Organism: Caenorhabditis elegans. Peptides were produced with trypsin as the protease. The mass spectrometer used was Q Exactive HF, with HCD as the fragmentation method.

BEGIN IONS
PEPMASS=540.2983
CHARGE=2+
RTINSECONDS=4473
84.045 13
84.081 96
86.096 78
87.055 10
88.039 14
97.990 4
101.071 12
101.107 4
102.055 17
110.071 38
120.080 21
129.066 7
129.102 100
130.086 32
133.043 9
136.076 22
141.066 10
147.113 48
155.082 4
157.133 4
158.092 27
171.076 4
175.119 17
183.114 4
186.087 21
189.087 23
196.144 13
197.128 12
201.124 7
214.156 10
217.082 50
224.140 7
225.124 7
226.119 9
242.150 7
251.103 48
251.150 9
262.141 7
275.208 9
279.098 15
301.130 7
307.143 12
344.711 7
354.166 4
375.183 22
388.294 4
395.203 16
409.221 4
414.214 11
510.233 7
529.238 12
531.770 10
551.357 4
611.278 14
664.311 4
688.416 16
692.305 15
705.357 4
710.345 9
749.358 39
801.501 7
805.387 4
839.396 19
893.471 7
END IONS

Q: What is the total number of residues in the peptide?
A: Length: 8 residues.

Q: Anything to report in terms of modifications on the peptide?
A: No reportable modification.

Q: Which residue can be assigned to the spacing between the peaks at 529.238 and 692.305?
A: Measured gap 163.067 versus residue mass 163.063: a match to tyrosine (Y).

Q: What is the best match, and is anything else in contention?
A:
1. DYLHYIKK [very strong]

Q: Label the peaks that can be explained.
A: imm(K-NH3) = 84.081, imm(L/I) = 86.096, a1 = 88.039, imm(K) = 101.107, imm(H) = 110.071, y1-H2O = 129.102, y1-NH3 = 130.086, imm(Y) = 136.076, y1 = 147.113, a2 = 251.103, y2 = 275.208, b2 = 279.098, y5++ = 344.711, y3 = 388.294, internal YLH = 414.214, b4 = 529.238, y4 = 551.357, a5 = 664.311, y5 = 688.416, b5 = 692.305, y6 = 801.501, b6 = 805.387